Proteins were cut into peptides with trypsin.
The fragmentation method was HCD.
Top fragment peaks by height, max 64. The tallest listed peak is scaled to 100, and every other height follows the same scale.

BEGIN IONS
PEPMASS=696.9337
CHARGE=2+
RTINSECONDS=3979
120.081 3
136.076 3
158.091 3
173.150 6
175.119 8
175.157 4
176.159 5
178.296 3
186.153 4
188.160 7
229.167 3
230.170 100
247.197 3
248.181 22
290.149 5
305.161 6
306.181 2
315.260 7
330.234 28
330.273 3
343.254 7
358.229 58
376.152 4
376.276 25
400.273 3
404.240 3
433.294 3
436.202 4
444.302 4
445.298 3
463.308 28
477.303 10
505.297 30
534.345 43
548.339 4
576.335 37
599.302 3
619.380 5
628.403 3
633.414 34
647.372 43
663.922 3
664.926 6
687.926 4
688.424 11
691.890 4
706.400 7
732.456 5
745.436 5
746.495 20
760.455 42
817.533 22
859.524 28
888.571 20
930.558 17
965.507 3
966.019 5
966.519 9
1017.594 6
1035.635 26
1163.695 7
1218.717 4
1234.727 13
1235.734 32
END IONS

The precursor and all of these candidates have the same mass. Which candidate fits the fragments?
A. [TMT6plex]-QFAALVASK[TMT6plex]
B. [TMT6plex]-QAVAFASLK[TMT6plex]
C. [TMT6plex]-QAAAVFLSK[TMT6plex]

The answer is A, [TMT6plex]-QFAALVASK[TMT6plex].

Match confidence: 99%
Fragment ions:
ion	m/z
Imm-F	120.08
whole tag	230.17
internal FAA	290.15
a1	330.23
b1	358.23
y1	376.28
y2-H2O	445.30
y2	463.31
a2	477.30
b2	505.30
y3	534.35
a3	548.34
b3	576.34
a4	619.38
y4	633.41
b4	647.37
precursor-H2O++	687.93
precursor-NH3++	688.42
a5	732.46
y5	746.50
b5	760.46
y6	817.53
b6	859.52
y7	888.57
b7	930.56
b8	1017.59
y8	1035.64